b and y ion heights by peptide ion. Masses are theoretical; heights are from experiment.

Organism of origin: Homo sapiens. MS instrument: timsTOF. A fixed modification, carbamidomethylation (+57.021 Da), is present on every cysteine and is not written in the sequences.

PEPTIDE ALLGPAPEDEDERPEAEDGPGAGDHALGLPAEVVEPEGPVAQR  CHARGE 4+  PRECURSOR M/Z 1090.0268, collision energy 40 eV
355.234: 30 b4
427.230: 74 y8++
491.751: 39 y9++
523.324: 32 b6
541.285: 61 y10++
570.336: 15 y5
590.820: 31 y11++
627.357: 14 y6
739.386: 26 y14++
795.928: 12 y15++
853.453: 100 y8
864.446: 11 b9
982.495: 36 y9
985.029: 15 y19++
1081.564: 7 y10
1108.516: 44 b11
1440.668: 24 b29++
1638.768: 21 b33++

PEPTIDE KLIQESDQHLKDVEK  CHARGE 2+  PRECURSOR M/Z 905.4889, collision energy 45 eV
355.270: 62 b3
490.251: 61 y4
618.346: 100 y5
814.430: 68 b7
942.489: 55 b8
1079.548: 11 b9
1192.632: 76 b10
1327.649: 69 y11

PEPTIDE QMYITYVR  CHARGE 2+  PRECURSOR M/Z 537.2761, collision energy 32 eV
423.170: 28 b3
437.251: 58 y3
538.298: 100 y4
651.382: 38 y5
814.446: 97 y6
945.486: 43 y7